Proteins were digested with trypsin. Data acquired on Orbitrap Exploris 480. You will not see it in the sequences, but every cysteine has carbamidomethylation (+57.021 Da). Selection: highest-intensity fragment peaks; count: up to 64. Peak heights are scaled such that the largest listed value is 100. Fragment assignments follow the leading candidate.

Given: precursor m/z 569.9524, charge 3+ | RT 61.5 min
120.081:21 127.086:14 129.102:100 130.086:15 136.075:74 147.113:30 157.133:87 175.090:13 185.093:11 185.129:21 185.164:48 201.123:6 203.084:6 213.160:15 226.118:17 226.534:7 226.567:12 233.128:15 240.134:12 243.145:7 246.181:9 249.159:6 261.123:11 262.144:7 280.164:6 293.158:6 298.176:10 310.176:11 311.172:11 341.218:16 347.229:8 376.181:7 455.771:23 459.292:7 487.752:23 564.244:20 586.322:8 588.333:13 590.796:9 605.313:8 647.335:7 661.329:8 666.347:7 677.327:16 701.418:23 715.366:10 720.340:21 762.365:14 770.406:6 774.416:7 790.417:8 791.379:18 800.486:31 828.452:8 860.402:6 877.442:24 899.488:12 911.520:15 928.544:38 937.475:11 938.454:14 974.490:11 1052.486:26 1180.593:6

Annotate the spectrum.
147.113 [y1], 246.181 [y2], 347.229 [y3], 605.313 [y5], 720.340 [y6], 791.379 [y7], 938.454 [y8], 1052.486 [y9], 1180.593 [y10], 590.796 [y10++], 647.335 [y11++], 762.365 [y13++], 185.129 [b2], 770.406 [b7], 129.102 [y1-H2O], 130.086 [y1-NH3], 157.133 [a2], 120.081 [Imm-F]

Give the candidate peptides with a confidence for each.
* ALDDLKNFADEETVK (prob. 99%)
Probable co-eluting peptide: VIQVIENVVK [z=2] - 213.160 [b2], 341.218 [b3], 459.292 [y4], 588.333 [y5], 701.418 [y6], 800.486 [y7], 928.544 [y8]